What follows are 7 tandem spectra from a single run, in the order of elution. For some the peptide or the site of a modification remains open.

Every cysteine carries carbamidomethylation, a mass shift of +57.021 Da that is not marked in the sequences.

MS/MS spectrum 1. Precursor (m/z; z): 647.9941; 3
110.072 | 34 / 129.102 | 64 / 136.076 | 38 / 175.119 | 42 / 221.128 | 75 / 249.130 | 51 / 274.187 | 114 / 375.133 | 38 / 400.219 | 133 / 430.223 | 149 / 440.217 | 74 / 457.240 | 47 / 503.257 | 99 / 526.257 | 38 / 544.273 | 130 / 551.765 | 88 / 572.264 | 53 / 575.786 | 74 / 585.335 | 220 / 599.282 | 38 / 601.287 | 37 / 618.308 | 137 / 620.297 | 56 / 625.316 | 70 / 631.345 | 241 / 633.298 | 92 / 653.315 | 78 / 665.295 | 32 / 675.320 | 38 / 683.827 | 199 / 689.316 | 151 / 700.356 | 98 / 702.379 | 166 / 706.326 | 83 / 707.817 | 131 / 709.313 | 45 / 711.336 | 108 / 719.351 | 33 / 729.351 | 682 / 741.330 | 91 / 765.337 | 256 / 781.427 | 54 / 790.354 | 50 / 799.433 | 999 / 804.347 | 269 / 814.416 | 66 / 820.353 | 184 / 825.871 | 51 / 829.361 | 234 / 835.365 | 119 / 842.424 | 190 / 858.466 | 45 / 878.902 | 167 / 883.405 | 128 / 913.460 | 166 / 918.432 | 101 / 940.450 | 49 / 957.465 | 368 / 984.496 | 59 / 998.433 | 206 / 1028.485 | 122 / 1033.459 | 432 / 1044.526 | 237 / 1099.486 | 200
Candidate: KAADASGQIDANPAGEQGLK as its M+1 isotope
Match confidence: confident
Also possible: none
Elemental formula: C80H133N25O31; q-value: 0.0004
Annotated peaks:
631.345 → y6
702.379 → y7
799.433 → y8
400.219 → y8 2+
913.460 → y9
984.496 → y10
457.240 → b5
544.273 → b6
601.287 → b7
729.351 → b8
842.424 → b9
957.465 → b10
1028.485 → b11
620.297 → b13 2+
129.102 → y1-H2O
781.427 → y8-H2O
440.217 → b5-NH3
526.257 → b6-H2O
711.336 → b8-H2O
940.450 → b10-NH3
675.320 → b15-H2O 2+

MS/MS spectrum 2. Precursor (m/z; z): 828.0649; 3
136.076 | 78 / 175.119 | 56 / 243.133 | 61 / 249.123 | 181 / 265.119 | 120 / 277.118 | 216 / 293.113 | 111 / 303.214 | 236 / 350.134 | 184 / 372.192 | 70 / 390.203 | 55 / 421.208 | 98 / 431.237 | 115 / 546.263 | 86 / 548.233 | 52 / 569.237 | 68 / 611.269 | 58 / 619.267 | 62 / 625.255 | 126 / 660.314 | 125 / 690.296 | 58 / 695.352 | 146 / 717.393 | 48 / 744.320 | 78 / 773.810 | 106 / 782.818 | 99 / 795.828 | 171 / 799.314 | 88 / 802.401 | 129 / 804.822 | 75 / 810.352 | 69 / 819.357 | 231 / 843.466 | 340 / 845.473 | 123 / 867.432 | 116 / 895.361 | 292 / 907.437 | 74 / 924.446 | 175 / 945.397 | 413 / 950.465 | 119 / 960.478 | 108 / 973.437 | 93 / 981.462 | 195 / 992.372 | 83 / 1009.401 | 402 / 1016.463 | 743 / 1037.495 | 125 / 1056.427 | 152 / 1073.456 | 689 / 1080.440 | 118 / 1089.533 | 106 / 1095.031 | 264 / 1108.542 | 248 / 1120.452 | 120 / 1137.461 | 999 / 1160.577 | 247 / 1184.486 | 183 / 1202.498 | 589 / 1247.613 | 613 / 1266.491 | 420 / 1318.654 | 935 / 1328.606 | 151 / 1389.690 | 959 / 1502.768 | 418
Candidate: YEGVANDETLAASAEDKAEVDKR as its M+1 isotope
Match confidence: confident
Also possible: none
Elemental formula: C103H165N29O42; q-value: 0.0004
Annotated peaks:
175.119 → y1
303.214 → y2
717.393 → y6
845.473 → y7
1089.533 → y9
1160.577 → y10
1247.613 → y11
1318.654 → y12
1389.690 → y13
695.352 → y13 2+
1502.768 → y14
802.401 → y15 2+
924.446 → y17 2+
981.462 → y18 2+
1095.031 → y21 2+
293.113 → b2
350.134 → b3
265.119 → a2
136.076 → imm Y

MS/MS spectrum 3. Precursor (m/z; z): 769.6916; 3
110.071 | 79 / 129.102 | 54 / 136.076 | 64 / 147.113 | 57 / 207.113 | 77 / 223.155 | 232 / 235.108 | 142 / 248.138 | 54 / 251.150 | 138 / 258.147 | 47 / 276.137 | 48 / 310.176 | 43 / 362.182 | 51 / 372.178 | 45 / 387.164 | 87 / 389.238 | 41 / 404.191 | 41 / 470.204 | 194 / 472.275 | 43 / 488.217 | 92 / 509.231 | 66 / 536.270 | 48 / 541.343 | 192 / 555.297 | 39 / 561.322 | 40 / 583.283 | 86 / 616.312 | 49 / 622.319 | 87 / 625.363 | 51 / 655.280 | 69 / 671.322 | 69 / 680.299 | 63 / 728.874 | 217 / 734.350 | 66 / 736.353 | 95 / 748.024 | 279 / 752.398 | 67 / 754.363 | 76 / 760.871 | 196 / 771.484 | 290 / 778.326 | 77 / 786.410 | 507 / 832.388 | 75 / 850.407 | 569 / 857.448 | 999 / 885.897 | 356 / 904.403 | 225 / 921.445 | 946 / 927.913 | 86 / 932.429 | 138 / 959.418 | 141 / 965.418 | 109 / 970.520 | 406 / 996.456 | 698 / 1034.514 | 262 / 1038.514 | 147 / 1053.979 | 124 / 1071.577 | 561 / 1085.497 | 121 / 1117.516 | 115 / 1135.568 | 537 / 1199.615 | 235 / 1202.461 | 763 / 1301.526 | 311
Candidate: HIEEINAGETERFEDM[Oxidation]LEK as its M+1 isotope
Match confidence: fairly confident
Also possible: none
Elemental formula: C97H152N26O37S; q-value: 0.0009
Annotated peaks:
147.113 → y1
389.238 → y3
536.270 → y4
251.150 → b2
509.231 → b4
622.319 → b5
736.353 → b6
885.897 → b15 2+
959.418 → b16 2+
129.102 → y1-H2O
258.147 → y2-H2O
472.275 → y4-CH4SO
362.182 → b3-H2O
223.155 → a2
748.024 → p-CH4SO 3+
110.071 → imm H

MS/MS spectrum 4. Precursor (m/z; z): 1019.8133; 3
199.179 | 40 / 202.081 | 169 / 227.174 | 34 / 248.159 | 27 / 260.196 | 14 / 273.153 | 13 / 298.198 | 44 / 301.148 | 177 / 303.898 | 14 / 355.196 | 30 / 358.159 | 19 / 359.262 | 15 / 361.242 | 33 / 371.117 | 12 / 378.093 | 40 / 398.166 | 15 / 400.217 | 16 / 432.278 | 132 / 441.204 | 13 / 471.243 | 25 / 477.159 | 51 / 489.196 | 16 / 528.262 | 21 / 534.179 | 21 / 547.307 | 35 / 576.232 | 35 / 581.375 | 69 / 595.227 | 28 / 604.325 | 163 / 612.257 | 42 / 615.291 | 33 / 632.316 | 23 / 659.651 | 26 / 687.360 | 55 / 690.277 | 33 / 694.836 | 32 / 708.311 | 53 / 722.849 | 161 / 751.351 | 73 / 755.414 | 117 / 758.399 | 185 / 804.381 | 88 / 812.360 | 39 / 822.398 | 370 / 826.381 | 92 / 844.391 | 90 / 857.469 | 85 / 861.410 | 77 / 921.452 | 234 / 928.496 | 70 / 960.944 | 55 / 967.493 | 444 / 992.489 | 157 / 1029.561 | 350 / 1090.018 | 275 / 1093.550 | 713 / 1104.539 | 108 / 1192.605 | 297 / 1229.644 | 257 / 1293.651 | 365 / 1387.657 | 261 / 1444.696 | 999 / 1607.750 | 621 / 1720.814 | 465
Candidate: SNVVDDM[Oxidation]VGSNSILYGPGEHPDHCVVIK as its M+3 isotope
Match confidence: fairly confident
Also possible: none
Elemental formula: C130H204N36O45S2; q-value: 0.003
Annotated peaks:
260.196 → y2
359.262 → y3
755.414 → y6
967.493 → y8
1104.539 → y9
1387.657 → y12
1444.696 → y13
722.849 → y13 2+
1607.750 → y14
804.381 → y14 2+
1720.814 → y15
1090.018 → y20 2+
202.081 → b2
301.148 → b3
400.217 → b4
612.257 → b6-H2O
273.153 → a3
199.179 → internal-IL-CO
227.174 → internal-IL
378.093 → internal-DDM[Oxidation]
477.159 → internal-VDDM[Oxidation]
708.311 → internal-PDHCVV

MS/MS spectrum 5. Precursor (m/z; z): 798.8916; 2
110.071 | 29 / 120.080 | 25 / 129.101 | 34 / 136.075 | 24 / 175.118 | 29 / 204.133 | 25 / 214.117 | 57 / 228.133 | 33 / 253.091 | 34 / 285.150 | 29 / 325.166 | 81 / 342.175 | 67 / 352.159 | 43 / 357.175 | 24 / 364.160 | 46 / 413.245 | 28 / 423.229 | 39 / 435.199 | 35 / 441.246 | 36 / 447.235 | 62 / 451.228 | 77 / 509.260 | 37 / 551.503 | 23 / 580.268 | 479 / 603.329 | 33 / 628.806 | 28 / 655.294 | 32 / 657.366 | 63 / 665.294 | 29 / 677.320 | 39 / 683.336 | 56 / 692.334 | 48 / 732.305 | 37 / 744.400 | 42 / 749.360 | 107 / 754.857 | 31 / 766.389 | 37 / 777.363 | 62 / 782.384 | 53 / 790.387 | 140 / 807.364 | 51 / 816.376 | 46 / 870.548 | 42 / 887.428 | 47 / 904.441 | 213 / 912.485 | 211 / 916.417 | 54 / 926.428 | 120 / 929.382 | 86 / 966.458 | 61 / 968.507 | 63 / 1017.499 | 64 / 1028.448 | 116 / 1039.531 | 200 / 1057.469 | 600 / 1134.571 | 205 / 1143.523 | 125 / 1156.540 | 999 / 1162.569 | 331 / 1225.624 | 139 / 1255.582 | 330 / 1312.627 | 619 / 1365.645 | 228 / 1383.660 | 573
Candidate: not identified

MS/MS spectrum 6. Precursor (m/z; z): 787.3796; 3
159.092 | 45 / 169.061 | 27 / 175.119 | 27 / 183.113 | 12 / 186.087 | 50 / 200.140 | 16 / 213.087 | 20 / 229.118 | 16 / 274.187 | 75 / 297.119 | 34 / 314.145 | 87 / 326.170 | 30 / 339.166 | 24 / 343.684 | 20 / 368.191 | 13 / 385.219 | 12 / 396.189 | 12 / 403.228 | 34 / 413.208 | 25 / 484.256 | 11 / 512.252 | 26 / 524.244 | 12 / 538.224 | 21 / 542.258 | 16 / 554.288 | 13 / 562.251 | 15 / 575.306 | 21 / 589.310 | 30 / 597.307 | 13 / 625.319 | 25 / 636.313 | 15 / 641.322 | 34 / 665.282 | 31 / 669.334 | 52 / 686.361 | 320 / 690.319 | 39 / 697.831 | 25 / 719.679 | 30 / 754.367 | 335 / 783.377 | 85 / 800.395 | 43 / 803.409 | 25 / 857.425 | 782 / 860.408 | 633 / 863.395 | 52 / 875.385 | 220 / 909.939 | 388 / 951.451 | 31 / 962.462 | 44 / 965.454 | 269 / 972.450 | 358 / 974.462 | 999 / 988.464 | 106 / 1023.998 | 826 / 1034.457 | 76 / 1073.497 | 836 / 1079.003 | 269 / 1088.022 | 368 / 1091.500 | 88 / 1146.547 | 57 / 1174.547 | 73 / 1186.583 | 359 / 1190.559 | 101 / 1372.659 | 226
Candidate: GQQVEVPDIWLTDGNPWEVR and a sodium ion in place of a proton (+21.982 Da), position not fixed by the fragments
Match confidence: fairly confident
Also possible: none
Annotated peaks:
175.119 → y1
274.187 → y2
403.228 → y3
589.310 → y4
686.361 → y5
343.684 → y5 2+
800.395 → y6
857.425 → y7
972.450 → y8
1073.497 → y9
1186.583 → y10
1372.659 → y11
860.408 → y14 2+
909.939 → y15 2+
974.462 → y16 2+
1023.998 → y17 2+
1088.022 → y18 2+
186.087 → b2
314.145 → b3
413.208 → b4
542.258 → b5
641.322 → b6
875.385 → b8
988.464 → b9
1174.547 → b10
385.219 → y3-H2O
669.334 → y5-NH3
783.377 → y6-NH3
965.454 → y16-H2O 2+
169.061 → b2-NH3
297.119 → b3-NH3
396.189 → b4-NH3
524.244 → b5-H2O
1146.547 → a10
229.118 → internal-VE
326.170 → internal-EVP
512.252 → internal-PWEV
159.092 → imm W

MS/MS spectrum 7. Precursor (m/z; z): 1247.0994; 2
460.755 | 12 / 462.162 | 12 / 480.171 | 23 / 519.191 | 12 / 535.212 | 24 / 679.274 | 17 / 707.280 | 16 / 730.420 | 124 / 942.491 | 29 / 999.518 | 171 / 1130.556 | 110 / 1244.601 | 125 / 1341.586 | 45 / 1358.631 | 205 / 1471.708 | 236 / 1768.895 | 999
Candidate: SYNDMLPSILNNMGPDSLNQLR as its M+1 isotope
Match confidence: fairly confident
Also possible: none
Elemental formula: C105H170N30O36S2; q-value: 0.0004
Annotated peaks:
730.420 → y6
942.491 → y8
999.518 → y9
1130.556 → y10
1244.601 → y11
1358.631 → y12
1471.708 → y13
1768.895 → y16
480.171 → b4
462.162 → b4-H2O

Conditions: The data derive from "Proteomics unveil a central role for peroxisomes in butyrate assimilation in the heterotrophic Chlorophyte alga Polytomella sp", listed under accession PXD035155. Origin (species): Polytomella sp. SAG 198.80. The study asks which metabolic pathways let the non-photosynthetic green alga Polytomella sp. assimilate butyrate, a volatile fatty acid found in dark fermentation effluents. Cells were grown on acetate or butyrate at 1 gC/L, sampled in exponential phase and compared by label-free quantitative proteomics, with three biological replicates per carbon source. Experimental condition: strain: SAG 198.80; material: cells; medium: HAP medium with acetate (1 gC/L); time: exponential growth phase. Proteolysis: trypsin. Instrument for these spectra: Q Exactive HF.